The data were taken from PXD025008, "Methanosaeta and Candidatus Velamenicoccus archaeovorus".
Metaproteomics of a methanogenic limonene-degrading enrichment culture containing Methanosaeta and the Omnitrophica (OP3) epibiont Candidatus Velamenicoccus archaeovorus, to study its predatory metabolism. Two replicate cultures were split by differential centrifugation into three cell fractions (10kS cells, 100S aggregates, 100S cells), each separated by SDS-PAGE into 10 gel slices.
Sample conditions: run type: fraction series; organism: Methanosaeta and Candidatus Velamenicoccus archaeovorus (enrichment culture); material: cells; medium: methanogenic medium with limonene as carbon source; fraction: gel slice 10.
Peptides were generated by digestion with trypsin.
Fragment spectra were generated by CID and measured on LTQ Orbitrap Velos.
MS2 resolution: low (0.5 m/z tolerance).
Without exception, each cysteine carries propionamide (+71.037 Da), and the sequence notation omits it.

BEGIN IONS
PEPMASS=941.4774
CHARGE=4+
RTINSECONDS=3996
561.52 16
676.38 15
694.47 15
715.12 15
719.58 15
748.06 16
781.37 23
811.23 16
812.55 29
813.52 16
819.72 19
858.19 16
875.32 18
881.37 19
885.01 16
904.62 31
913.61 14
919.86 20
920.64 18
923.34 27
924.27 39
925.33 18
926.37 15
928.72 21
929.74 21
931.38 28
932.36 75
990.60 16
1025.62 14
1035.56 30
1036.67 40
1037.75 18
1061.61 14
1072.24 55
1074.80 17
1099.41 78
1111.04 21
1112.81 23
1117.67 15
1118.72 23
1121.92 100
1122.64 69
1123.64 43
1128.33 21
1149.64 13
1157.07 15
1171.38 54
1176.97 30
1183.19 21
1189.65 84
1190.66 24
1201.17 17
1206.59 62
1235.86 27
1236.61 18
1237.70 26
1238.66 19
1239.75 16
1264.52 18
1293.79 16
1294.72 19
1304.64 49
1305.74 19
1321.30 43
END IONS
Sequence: EAIKQVQELAEKNGVDFDGAVVEGNPSDEIISYAK - 99%
Mods: none
Formula: C164H260N42O59
Theoretical neutral mass: 3761.8636 Da
Mass error: +4.5 ppm
Cleavages seen: 13 of 34
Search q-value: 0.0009
Order not fixed by the main ion series: E1-V15, D16-F17, D18-G19, S27-E29, S32-A34
Peak labels: 694.47 is y6, 1025.62 is y9, 1122.64 is y10, 1293.79 is y12, 932.36 is y18++, 819.72 is b15++, 1036.67 is b19++, 1072.24 is b20++, 1121.92 is b21++, 1171.38 is b22++, 1235.86 is b23++, 1264.52 is b24++, 1321.30 is b25++, 1099.41 is b31+++, 1206.59 is b34+++, 676.38 is y6-H2O, 1123.64 is y10 iso1